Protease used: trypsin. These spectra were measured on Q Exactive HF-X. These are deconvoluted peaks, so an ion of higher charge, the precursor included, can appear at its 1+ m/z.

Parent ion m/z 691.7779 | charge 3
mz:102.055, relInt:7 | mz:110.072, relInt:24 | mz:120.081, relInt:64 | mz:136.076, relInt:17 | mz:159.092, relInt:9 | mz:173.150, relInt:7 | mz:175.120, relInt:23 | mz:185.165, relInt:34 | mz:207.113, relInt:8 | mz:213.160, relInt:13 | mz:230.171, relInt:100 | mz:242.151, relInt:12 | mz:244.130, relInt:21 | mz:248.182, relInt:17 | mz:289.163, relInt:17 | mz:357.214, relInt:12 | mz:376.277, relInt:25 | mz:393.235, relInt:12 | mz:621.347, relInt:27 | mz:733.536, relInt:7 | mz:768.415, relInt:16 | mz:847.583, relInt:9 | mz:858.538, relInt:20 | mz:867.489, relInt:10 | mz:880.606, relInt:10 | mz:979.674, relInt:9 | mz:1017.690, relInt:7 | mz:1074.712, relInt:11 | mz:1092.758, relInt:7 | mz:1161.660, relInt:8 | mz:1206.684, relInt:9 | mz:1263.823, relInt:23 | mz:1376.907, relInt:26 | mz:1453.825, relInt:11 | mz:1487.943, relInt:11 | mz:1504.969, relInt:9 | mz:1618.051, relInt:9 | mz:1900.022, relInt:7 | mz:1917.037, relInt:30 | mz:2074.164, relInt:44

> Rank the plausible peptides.
VISGVLQLGNIVFK[+229.1629]K[+229.1629] (confidence 99%)

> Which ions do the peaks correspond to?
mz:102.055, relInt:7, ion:unassigned | mz:110.072, relInt:24, ion:unassigned | mz:120.081, relInt:64, ion:immonium F | mz:136.076, relInt:17, ion:unassigned | mz:159.092, relInt:9, ion:unassigned | mz:173.150, relInt:7, ion:unassigned | mz:175.120, relInt:23, ion:unassigned | mz:185.165, relInt:34, ion:a2 | mz:207.113, relInt:8, ion:unassigned | mz:213.160, relInt:13, ion:b2 | mz:230.171, relInt:100, ion:cleaved tag | mz:242.151, relInt:12, ion:unassigned | mz:244.130, relInt:21, ion:internal-SGV | mz:248.182, relInt:17, ion:unassigned | mz:289.163, relInt:17, ion:unassigned | mz:357.214, relInt:12, ion:b4 | mz:376.277, relInt:25, ion:y1 | mz:393.235, relInt:12, ion:unassigned | mz:621.347, relInt:27, ion:unassigned | mz:733.536, relInt:7, ion:y2 | mz:768.415, relInt:16, ion:unassigned | mz:847.583, relInt:9, ion:unassigned | mz:858.538, relInt:20, ion:unassigned | mz:867.489, relInt:10, ion:unassigned | mz:880.606, relInt:10, ion:y3 | mz:979.674, relInt:9, ion:y4 | mz:1017.690, relInt:7, ion:unassigned | mz:1074.712, relInt:11, ion:unassigned | mz:1092.758, relInt:7, ion:y5 | mz:1161.660, relInt:8, ion:unassigned | mz:1206.684, relInt:9, ion:unassigned | mz:1263.823, relInt:23, ion:y7 | mz:1376.907, relInt:26, ion:y8 | mz:1453.825, relInt:11, ion:unassigned | mz:1487.943, relInt:11, ion:y9-NH3 | mz:1504.969, relInt:9, ion:y9 | mz:1618.051, relInt:9, ion:y10 | mz:1900.022, relInt:7, ion:unassigned | mz:1917.037, relInt:30, ion:unassigned | mz:2074.164, relInt:44, ion:unassigned

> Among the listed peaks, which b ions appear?
b2 and b4.

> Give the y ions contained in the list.
y1, y2, y3, y4, y5, y7, y8, y9 and y10.